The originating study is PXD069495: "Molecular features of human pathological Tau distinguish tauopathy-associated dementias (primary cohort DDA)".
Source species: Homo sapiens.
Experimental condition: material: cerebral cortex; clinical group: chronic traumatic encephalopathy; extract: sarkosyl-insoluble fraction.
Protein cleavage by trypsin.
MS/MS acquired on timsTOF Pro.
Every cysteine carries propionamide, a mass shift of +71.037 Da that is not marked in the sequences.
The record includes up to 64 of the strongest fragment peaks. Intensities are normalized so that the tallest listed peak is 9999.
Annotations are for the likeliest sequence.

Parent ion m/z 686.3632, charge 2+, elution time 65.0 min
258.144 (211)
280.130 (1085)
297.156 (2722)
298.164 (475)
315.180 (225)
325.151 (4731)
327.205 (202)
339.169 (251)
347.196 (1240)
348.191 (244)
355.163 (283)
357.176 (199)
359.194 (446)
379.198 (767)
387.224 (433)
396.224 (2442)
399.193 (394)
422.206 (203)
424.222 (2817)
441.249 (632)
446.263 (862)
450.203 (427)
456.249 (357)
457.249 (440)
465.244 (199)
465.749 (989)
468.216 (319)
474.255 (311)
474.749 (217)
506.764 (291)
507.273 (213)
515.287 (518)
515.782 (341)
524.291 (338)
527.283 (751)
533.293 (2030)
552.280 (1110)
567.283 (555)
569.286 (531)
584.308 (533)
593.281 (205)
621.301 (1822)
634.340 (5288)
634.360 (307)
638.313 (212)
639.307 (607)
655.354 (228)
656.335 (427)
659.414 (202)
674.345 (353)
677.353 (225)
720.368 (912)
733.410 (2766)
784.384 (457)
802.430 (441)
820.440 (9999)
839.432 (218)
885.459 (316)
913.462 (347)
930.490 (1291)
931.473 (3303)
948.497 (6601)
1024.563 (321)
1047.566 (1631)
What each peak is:
347.196,y3+ +AEK
446.263,y4+ +V
533.293,y5+ +S
634.340,y6+ +T
733.410,y7+ +V
820.440,y8+ +S
948.497,y9+ +Q
474.749,y9++
1047.566,y10+ +V
524.291,y10++
325.151,b3+ +(pyro)-ENV
424.222,b4+ +V
552.280,b5+ +Q
639.307,b6+ +S
839.432,b8+ +VT
258.144,y2-H2O+
515.287,y5-H2O+
802.430,y8-H2O+
930.490,y9-H2O+
931.473,y9-NH3+
465.749,y9-H2O++
515.782,y10-NH3++
621.301,b6-H2O+
720.368,b7-H2O+
297.156,a3+
396.224,a4+
677.353,prec-H2O++
327.205,internal VVQ
359.194,internal TSVA
387.224,internal VTSV
441.249,internal NVVQ
Best match: (pyro)-ENVVQSVTSVAEK [75%]